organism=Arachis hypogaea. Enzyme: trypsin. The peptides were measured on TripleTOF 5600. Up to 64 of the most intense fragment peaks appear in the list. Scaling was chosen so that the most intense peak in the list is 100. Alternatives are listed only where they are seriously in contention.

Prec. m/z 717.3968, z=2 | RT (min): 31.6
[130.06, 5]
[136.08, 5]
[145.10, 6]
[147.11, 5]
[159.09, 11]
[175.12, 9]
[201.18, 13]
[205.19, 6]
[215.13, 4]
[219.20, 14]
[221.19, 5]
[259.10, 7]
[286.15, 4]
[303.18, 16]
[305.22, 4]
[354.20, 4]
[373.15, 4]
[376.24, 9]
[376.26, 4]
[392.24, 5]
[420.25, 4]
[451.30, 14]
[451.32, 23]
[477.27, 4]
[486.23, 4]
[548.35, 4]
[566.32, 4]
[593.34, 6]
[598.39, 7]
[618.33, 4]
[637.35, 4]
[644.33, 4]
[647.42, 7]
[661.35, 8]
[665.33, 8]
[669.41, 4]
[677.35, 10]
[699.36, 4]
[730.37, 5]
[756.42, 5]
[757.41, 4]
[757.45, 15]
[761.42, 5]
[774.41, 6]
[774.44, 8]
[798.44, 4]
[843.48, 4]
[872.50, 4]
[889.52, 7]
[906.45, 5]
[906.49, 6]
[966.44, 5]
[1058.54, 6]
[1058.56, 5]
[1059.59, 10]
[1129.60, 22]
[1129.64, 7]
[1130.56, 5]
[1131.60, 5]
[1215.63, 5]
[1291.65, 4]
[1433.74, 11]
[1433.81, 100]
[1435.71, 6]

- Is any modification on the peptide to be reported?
  Yes, namely an iTRAQ 8-plex tag on the N-terminus.

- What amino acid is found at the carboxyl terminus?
  Arginine, symbol R.

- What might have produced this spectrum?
  [iTRAQ8plex]-AWDLVIEQR
Assignment confidence: confident, 98%
Runners-up: -

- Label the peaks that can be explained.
  159.09 [Imm-W], 175.12 [y1], 286.15 [y2-NH3], 303.18 [y2], 376.26 [b1], 677.35 [b3], 757.45 [y6], 872.50 [y7], 889.52 [b5], 1058.56 [y8], 1433.81 [parent]

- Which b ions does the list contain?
  b1, b3 and b5.

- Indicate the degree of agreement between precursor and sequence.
  The m/z should be 717.4063 in theory, so the error is -13.3 ppm.

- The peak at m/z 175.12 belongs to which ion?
  The peak at m/z 175.12 comes from y1, that is, the last residue (R), charge 1+.

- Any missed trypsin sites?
  Missed sites: 0.